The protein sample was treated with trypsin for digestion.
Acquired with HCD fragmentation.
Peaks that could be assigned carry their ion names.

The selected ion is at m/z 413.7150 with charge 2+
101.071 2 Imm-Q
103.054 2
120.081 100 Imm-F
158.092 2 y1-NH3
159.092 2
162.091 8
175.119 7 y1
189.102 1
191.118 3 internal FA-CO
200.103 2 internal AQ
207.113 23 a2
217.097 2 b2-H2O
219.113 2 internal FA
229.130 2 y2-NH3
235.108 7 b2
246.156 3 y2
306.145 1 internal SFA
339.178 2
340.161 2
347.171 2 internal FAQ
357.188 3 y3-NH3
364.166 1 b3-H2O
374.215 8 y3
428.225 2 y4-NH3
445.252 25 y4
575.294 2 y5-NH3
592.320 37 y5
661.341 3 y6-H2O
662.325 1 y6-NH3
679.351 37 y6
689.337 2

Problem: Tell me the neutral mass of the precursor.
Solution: In daltons, 825.415, from (m/z − 1.00728) × 2.

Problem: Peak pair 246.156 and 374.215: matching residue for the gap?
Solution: Gap of 128.059 observed, consistent with residue mass 128.059 for glutamine (Q).

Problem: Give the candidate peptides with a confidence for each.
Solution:
  FSFAQAR (confident)